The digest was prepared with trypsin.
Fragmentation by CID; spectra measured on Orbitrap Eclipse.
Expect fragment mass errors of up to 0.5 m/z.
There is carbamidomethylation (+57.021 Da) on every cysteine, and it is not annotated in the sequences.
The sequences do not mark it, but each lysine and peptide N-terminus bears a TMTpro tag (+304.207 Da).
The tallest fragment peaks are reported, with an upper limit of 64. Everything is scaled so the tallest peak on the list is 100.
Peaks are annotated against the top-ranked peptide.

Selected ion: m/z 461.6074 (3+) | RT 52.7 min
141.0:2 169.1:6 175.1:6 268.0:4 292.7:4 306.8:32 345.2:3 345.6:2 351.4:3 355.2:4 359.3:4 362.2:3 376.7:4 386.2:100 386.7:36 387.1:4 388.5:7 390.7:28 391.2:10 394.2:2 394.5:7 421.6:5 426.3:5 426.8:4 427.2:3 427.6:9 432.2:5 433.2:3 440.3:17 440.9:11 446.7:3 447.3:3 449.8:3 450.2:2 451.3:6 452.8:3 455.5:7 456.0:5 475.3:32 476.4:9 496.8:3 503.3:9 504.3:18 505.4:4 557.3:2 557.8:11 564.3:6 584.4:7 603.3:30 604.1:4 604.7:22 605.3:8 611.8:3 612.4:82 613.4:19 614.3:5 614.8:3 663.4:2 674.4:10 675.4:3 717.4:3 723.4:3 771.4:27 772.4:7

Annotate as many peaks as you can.
175.1 = y1; 391.2 = y3; 504.3 = y4; 603.3 = y5; 674.4 = y6; 771.4 = y7; 386.2 = y7++; 362.2 = b1; 475.3 = b2; 612.4 = b3; 306.8 = b3++; 390.7 = b5++; 440.3 = b6++; 496.8 = b7++; 604.7 = b9++; 447.3 = a2; 584.4 = a3; 476.4 = b2 isotope; 505.4 = y4 isotope; 613.4 = b3 isotope; 675.4 = y6 isotope; 772.4 = y7 isotope

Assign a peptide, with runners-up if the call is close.
GIHPAVLTDR [99%]

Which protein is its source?
histidine kinase (KY5_4747c, A0A291QEA6), residues 323 to 332; number of other genes with the same peptide: 3.

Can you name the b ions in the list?
b1, b2, b3, b5, b6, b7 and b9.

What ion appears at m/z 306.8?
m/z 306.8 represents b3++, namely the first 3 residues (GIH), charge 2+.